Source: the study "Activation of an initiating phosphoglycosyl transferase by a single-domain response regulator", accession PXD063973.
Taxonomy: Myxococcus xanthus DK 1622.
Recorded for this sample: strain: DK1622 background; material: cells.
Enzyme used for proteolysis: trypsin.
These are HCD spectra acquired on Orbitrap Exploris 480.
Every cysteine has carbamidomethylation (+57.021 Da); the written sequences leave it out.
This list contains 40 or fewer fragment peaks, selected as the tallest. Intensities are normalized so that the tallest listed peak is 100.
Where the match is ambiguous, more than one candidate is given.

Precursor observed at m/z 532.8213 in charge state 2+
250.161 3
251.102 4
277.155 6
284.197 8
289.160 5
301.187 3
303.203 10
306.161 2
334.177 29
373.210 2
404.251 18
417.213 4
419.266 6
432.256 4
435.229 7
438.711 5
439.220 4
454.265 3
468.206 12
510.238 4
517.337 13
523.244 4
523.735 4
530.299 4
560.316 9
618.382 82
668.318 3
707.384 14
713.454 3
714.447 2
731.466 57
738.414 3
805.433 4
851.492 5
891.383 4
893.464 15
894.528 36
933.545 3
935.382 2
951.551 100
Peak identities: y3 +GVK = 303.203 | y4 +T = 404.251 | y5 +I = 517.337 | y6 +T = 618.382 | y7 +I = 731.466 | y8 +Y = 894.528 | y9 +G = 951.551 | b3 +IGY = 334.177 | y7-H2O = 713.454 | y7-NH3 = 714.447 | y9-H2O = 933.545 | b5-H2O = 530.299 | internal YI = 277.155 | internal TITG = 373.210
Rank 1: IGYITITGVK
Match confidence: confident
Close rivals: none
Intensity explained: 72% | Backbone bonds with an ion: 7 of 9 | Protein match: Ribosome-binding factor A (rbfA, Q1DAM4) | Species: Myxococcus xanthus